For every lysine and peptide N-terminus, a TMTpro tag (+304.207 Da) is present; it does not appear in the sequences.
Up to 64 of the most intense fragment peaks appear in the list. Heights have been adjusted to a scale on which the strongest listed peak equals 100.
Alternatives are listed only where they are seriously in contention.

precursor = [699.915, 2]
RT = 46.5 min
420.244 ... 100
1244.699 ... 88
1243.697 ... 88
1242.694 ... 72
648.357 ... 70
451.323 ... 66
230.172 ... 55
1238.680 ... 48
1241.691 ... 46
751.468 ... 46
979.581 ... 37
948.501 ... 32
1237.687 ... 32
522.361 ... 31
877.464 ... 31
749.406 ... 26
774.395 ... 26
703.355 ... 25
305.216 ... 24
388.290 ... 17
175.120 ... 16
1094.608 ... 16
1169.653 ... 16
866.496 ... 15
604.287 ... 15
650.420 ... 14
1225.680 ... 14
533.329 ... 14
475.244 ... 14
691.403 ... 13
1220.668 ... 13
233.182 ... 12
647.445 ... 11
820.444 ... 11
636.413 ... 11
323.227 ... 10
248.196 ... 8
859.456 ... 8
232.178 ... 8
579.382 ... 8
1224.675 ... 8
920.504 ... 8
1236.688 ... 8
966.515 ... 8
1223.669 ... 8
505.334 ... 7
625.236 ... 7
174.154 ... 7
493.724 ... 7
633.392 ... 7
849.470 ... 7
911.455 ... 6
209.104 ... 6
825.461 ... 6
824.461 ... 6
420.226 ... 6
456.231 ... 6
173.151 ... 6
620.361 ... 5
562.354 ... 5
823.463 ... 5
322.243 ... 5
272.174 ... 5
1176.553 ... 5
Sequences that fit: {"DIDTQAK": 0.99}
Calculated mass: 1397.8011 Da | Backbone bonds with an ion: 6 of 6 | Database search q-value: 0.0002 | Precursor neutral mass: 1397.815 Da
Peak identities:
- tag ion, 305.216
- b1, 420.244
- y1, 451.323
- a2, 505.334
- y2, 522.361
- b2, 533.329
- a3, 620.361
- y3-17, 633.392
- b3, 648.357
- y3, 650.420
- precursor-17^2, 691.403
- b4, 749.406
- y4, 751.468
- y5-17, 849.470
- b5-18, 859.456
- y5, 866.496
- b5, 877.464
- a6, 920.504
- b6, 948.501
- y6, 979.581

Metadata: Taxonomy: Mus musculus. Sample conditions: run type: fraction series; material: cerebellum; fraction: 54. The proteins had been digested by trypsin. Instrument = Orbitrap Exploris 480; fragmentation = HCD.